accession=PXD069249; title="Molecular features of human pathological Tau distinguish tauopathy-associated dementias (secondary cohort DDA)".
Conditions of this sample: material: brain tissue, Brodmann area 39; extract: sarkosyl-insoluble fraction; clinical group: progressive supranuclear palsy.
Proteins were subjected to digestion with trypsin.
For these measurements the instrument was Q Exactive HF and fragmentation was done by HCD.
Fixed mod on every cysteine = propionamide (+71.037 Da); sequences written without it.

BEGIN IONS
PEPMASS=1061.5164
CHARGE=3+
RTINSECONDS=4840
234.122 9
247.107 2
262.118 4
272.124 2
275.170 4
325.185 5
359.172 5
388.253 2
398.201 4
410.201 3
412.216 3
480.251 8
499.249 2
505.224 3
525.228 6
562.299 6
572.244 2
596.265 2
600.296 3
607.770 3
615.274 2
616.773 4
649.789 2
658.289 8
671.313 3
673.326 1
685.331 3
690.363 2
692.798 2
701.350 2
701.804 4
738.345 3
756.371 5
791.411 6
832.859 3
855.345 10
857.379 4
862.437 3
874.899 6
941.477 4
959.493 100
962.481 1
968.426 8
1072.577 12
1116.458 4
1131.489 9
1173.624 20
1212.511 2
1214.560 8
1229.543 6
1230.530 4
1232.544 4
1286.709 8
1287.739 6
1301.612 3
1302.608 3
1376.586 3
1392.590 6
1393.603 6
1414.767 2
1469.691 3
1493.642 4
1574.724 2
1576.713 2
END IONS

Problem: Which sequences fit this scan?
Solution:
#1 NFPPSQDASGDLYTTSSQLTLPATQCLAGK | 0.99

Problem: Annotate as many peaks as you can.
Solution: y3 = 275.170 | y4 = 388.253 | y5 = 562.299 | y6 = 690.363 | y7 = 791.411 | y8 = 862.437 | y9 = 959.493 | y9^2 = 480.251 | y10 = 1072.577 | y11 = 1173.624 | y12 = 1286.709 | y13 = 1414.767 | b2 = 262.118 | b3 = 359.172 | b6 = 671.313 | b8 = 857.379 | b11 = 1116.458 | b12 = 1229.543 | b13 = 1392.590 | b14 = 1493.642 | y6-NH3 = 673.326 | y9-H2O = 941.477 | b12-NH3 = 1212.511 | a2 = 234.122 | internal-PATQ = 398.201 | internal-PPSQ = 410.201 | internal-PPSQD = 525.228 | internal-PATQC = 572.244 | internal-PPSQDA = 596.265 | internal-PATQCL = 685.331 | b13 M+1 = 1393.603

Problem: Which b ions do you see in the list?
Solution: b2, b3, b6, b8, b11, b12, b13 and b14.

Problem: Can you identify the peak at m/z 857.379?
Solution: m/z 857.379 is labelled b8, which refers to the first 8 residues (NFPPSQDA), charge 1+.